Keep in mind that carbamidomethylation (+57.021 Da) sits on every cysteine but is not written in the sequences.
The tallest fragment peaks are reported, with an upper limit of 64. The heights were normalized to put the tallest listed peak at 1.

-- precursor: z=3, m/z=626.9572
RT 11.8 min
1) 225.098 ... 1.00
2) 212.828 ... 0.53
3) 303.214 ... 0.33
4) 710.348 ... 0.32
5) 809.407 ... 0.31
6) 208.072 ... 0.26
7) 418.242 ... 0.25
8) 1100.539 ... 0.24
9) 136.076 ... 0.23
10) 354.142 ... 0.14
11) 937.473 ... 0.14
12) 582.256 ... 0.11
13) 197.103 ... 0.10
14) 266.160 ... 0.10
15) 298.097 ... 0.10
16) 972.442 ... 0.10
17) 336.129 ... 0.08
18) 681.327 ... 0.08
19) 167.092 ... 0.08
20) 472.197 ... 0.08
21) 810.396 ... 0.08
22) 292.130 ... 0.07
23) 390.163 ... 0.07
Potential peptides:
- SHECHKYQVYEDRK: high
Modified residues: only the fixed ones
Chemical formula: C80H119N25O26S
Error: +1.0 ppm
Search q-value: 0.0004
Peak annotations:
y2+ +RK: 303.214
y3+ +D: 418.242
y5+ +YE: 710.348
y6+ +V: 809.407
y7+ +Q: 937.473
y8+ +Y: 1100.539
b2+ +SH: 225.098
b3+ +E: 354.142
b6++ +CHK: 390.163
b3-H2O+: 336.129
a2+: 197.103
internal-HK: 266.160
internal-YQ: 292.130
internal-CH: 298.097
immonium Y: 136.076

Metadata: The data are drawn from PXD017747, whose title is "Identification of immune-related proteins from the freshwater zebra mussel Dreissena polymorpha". The biological material was derived from Dreissena polymorpha. Digest: trypsin. Spectra from Q Exactive HF.